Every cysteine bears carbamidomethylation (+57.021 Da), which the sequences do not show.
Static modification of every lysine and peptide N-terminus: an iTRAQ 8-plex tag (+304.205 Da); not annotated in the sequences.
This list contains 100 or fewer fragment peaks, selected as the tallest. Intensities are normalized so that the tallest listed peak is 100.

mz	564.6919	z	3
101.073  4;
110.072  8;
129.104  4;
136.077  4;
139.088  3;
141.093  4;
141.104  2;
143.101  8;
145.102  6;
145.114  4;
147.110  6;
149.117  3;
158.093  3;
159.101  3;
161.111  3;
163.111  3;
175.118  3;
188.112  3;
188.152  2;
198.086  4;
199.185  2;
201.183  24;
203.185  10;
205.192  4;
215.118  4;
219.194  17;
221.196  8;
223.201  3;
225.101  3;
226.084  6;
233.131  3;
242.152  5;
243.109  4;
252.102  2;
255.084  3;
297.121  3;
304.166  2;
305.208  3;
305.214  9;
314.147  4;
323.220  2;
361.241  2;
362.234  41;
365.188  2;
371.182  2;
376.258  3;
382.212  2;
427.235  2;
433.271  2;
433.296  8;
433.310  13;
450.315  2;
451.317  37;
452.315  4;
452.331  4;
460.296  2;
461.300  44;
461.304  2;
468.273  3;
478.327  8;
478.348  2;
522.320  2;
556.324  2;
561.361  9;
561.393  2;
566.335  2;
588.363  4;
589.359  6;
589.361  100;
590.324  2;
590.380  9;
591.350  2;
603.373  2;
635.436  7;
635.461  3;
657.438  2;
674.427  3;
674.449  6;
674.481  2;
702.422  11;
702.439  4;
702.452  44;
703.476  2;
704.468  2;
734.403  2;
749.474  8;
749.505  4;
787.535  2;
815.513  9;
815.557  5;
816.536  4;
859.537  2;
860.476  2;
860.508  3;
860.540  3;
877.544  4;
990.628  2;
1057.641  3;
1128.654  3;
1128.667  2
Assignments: y1 at 451.317; y3 at 635.436; y4 at 749.474; y5 at 877.544; y6 at 990.628; b1 at 362.234; b2 at 461.304; b3 at 589.361; b4 at 702.439; b7 at 1057.641; b8 at 1128.667; y5-NH3 at 860.508; a2 at 433.310; a3 at 561.361; a4 at 674.449; int QNA at 314.147; intact tag at 305.214
Likeliest peptide: GVQIIQNALK [99%]
Modified residues: only the fixed ones | Elemental formula: C62[13C]14H134N20[15N]2O20 | Mass error: -1.0 ppm | Intensity explained: 38% | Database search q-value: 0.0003 | Precursor neutral mass: 1691.054 Da | Residues the ladder does not order: none

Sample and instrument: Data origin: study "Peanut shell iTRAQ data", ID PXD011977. The sample was obtained from Arachis hypogaea. Conditions of this sample: run type: fraction series; material: shell; extract: high-pH reversed-phase peptide fraction; itraq channels: mixed treatment conditions. The peptides result from digestion with trypsin. These spectra were measured on TripleTOF 5600.